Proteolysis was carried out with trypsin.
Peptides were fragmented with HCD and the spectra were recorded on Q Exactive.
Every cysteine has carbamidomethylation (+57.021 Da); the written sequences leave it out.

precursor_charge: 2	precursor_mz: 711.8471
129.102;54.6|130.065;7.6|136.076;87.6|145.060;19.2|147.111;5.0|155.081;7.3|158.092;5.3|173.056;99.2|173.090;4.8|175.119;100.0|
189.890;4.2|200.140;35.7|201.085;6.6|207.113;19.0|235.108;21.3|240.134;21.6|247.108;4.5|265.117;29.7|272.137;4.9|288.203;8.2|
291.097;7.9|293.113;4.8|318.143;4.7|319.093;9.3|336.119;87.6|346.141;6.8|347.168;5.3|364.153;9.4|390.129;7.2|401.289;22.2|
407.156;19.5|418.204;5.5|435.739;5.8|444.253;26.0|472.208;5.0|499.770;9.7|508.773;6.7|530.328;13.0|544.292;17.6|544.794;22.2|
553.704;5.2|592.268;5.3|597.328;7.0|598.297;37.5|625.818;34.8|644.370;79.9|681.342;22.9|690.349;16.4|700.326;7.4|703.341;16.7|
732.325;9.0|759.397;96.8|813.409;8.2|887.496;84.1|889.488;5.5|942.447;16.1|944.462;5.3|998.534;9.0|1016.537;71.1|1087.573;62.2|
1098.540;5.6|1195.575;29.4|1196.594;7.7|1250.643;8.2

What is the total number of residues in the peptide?
The peptide has 11 residues.

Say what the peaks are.
y1 +R (175.119); y2 +I (288.203); y3 +L (401.289); y4 +E (530.328); y5 +N (644.370); y6 +D (759.397); y7 +K (887.496); y7++ (444.253); y8 +E (1016.537); y8++ (508.773); y9 +A (1087.573); y9++ (544.292); y10 +Y (1250.643); y10++ (625.818); b1 +[Carbamyl]-E (173.056); b2 +Y (336.119); b3 +A (407.156); y1-NH3 (158.092); y7-NH3++ (435.739); y8-H2O (998.534); y8-H2O++ (499.770); a1 (145.060); precursor-NH3++ (703.341); internal AE-CO (173.090); internal AE (201.085); internal YA-CO (207.113); internal YA (235.108); internal YAE-H2O (346.141); internal YAE (364.153); imm(Y) (136.076); y9++ M+1 (544.794)

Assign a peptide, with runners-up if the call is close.
- [Carbamyl]-EYAEKDNELIR [probable]

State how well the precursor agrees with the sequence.
Error +0.7 ppm vs. calculated m/z 711.8466.